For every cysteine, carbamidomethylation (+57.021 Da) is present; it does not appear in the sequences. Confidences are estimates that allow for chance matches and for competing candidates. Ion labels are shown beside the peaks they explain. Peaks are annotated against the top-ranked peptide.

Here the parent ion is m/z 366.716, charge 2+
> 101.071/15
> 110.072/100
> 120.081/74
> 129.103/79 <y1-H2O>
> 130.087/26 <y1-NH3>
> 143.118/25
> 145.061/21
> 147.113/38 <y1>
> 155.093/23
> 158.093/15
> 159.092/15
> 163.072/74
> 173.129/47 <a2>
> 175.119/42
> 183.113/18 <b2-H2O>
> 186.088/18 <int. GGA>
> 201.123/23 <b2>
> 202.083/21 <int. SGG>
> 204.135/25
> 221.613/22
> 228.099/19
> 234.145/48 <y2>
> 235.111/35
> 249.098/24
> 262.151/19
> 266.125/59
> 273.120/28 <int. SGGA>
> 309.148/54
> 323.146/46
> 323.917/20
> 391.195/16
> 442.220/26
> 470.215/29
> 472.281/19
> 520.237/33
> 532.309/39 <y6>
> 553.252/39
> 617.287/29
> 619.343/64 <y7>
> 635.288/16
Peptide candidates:
1) LSGGAISK	98%
Matched intensity: 32%; Cleavages seen: 4 of 7; Protein: Uncharacterized protein (D9Q98_001857, A0A9D4TVD8); Residues: 151-158; Precursor neutral mass: 731.417 Da

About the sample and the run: The origin of the sample is Chlorella vulgaris. Conditions of this sample: material: whole cells; treatment: spark discharge; extract: pellet; time: directly processed. Cleaved with trypsin. How were the spectra acquired? On Q Exactive, using HCD.